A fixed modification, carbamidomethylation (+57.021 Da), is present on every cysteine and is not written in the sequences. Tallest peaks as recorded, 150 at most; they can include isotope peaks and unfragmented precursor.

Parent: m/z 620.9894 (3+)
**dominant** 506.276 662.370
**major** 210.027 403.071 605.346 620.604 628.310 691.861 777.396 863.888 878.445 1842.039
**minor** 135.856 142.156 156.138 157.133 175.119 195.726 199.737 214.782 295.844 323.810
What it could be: {"ALQEWILETDGVSLMR": 0.90}
Modified residues: none
Formula: C82H133N21O26S
Explained intensity: 52%
Source protein: DNA-directed RNA polymerase II subunit RPB1 (Polr2a, P08775)
Position in protein: 1330-1345
Organism: Mus musculus
Measured neutral mass: 1859.946 Da
Residues whose order the peaks leave open: A1-W5, I6-E8, S13-M15
Fragment matches:
ion	m/z
a_2	157.133
y_1	175.119
y_4	506.276
y_5	605.346
b_5	628.310
y_6	662.370
y_7	777.396
y_8	878.445

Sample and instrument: Sampled organism(s): Mus musculus. Sample conditions: strain: EMT6; tumor type: breast cancer; extract: membrane-enriched fraction. Proteins were proteolysed with trypsin. These are HCD spectra acquired on Q Exactive.